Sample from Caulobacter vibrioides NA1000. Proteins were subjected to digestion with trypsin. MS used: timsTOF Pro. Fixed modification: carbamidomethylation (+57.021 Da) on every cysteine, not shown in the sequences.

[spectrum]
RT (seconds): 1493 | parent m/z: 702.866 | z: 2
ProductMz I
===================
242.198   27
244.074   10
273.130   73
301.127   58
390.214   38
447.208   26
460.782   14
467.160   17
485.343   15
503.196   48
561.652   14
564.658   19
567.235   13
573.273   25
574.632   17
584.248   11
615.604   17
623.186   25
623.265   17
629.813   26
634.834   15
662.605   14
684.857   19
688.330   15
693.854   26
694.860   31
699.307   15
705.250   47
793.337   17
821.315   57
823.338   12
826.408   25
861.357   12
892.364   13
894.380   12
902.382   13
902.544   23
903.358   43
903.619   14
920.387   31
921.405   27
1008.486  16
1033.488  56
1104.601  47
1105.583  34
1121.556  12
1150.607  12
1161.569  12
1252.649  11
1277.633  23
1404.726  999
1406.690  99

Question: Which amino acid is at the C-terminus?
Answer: Lysine (K)

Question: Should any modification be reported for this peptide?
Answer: No.

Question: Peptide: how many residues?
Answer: Its length is 12 residues.

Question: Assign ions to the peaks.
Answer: precursor 1404.726 | a2 273.130 | b2 301.127 | b7 821.315 | y10 1104.601 | b8-NH3 903.358 | b8 920.387 | precursor-H2O(2+) 693.854 | b11(2+) 629.813 | y8 902.544 | y4 485.343 | b8-H2O 902.382 | b10 1161.569

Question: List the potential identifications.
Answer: HYSDFGNVLKPK
Chance of being right: 99%
Other possibilities: nothing close

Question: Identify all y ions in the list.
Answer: y4, y8 and y10.

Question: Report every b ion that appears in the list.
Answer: b2, b7, b8, b10 and b11.